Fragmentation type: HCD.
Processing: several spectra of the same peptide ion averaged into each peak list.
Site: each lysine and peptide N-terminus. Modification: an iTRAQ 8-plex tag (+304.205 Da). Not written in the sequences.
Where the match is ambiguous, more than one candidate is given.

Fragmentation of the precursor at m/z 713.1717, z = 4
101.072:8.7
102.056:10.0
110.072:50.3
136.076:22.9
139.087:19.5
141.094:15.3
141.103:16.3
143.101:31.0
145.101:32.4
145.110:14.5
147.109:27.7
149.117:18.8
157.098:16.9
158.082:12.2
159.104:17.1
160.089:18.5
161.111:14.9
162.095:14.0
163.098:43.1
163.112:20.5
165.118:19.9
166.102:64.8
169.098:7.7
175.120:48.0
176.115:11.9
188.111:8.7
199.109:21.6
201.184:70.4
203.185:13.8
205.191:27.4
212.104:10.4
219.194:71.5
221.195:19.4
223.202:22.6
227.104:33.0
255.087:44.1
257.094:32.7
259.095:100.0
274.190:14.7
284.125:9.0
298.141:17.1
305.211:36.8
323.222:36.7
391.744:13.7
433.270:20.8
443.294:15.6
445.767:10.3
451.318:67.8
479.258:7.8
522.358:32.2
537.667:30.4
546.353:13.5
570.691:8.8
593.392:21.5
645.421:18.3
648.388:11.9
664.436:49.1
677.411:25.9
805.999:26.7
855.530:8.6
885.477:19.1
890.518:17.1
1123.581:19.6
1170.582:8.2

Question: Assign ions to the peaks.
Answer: {"imm. Q": 101.072, "imm. E": 102.056, "imm. H": 110.072, "imm. Y": 136.076, "PAD internal": 284.125, "PEA internal": 298.141, "whole tag": 305.211, "b4(2+)": 391.744, "b1": 433.270, "b6(3+)": 443.294, "y6(2+)": 445.767, "y1": 451.318, "y2": 522.358, "b9(3+)": 537.667, "b2": 546.353, "b10(3+)": 570.691, "y3": 593.392, "b3": 645.421, "y4": 664.436, "b9(2+)": 805.999, "b10(2+)": 855.530, "y6": 890.518, "y8-NH3": 1123.581}

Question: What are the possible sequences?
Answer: QLVHLKPADVYSPEAAAK (near certain, 99%)

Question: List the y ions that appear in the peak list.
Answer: y1, y2, y3, y4 and y6.

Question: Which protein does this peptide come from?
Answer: Aerobic respiration control sensor protein ArcB (arcB, P0AEC3), residues 194 to 211.

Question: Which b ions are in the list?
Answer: b1, b2, b3, b4, b6, b9 and b10.